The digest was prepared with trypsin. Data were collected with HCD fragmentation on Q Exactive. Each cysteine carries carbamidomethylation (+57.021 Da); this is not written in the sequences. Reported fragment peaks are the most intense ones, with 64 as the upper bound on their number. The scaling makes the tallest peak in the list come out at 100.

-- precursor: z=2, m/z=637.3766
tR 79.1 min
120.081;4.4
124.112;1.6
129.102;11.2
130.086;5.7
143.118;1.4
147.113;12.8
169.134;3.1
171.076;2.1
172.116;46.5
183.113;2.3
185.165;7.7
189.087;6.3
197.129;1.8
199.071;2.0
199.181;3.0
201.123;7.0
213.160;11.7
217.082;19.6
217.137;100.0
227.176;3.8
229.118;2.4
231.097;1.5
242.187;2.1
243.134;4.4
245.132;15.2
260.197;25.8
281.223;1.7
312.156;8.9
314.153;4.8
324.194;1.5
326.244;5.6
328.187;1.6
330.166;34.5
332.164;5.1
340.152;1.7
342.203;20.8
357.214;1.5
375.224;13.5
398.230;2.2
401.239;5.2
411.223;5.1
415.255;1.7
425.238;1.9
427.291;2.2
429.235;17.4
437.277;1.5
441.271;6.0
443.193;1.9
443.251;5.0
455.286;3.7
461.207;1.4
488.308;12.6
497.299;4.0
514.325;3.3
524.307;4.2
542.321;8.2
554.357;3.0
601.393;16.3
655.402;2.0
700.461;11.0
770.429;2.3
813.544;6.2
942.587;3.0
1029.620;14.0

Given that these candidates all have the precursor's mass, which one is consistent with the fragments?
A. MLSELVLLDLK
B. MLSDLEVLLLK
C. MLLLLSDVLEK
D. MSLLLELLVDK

Which one? A, MLSELVLLDLK. In terms of matched b and y ions, the counts are 12 for A, 6 for B, 4 for C and 4 for D.

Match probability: 0.99
Assigned peaks: 129.102 is y_1-H2O; 130.086 is y_1-NH3; 147.113 is y_1; 183.113 is internal-LS-H2O; 185.165 is internal-LV-CO; 189.087 is internal-SE-CO; 199.071 is internal-SE-H2O; 199.181 is internal-LL-CO; 201.123 is internal-LS; 213.160 is internal-LV; 217.082 is internal-SE; 217.137 is a_2; 227.176 is internal-LL; 229.118 is internal-LD; 242.187 is y_2-H2O; 243.134 is internal-EL; 245.132 is b_2; 260.197 is y_2; 312.156 is internal-LSE-H2O; 314.153 is b_3-H2O; 324.194 is internal-ELV-H2O; 326.244 is internal-LVL; 330.166 is internal-LSE; 332.164 is b_3; 342.203 is internal-ELV; 357.214 is y_3-H2O; 375.224 is y_3; 429.235 is internal-SELV; 441.271 is internal-VLLD; 443.193 is b_4-H2O; 443.251 is internal-LSEL; 455.286 is internal-ELVL; 461.207 is b_4; 488.308 is y_4; 601.393 is y_5; 700.461 is y_6; 813.544 is y_7; 942.587 is y_8; 1029.620 is y_9